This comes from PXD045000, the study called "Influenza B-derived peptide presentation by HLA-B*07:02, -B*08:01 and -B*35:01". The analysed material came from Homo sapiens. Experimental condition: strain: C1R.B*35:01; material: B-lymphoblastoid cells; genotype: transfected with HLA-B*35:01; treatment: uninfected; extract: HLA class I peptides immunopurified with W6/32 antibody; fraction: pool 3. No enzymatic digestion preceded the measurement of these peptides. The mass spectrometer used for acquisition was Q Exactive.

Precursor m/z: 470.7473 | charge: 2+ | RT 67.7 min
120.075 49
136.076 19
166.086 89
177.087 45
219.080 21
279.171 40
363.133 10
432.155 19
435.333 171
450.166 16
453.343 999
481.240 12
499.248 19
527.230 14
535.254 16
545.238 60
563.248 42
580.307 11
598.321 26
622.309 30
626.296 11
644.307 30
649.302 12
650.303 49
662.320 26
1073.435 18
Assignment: M[Oxidation]ASGSIVLF
Match confidence: confident, 99%
Other possibilities: none
Molecular formula: C42H69N9O13S
Calculated mass: 939.4736 Da
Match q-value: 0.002
Protein match: Lipopolysaccharide-responsive and beige-like anchor protein (LRBA, P50851)
Residues the ladder does not order: M1-A2, S3-G4
Interpreted peaks: 166.086 -> y1 | 219.080 -> b2 | 279.171 -> y2 | 363.133 -> b4 | 432.155 -> b5-H2O | 450.166 -> b5 | 499.248 -> b6-CH4SO | 535.254 -> a6 | 545.238 -> b6-H2O | 563.248 -> b6 | 598.321 -> b7-CH4SO | 644.307 -> b7-H2O | 662.320 -> b7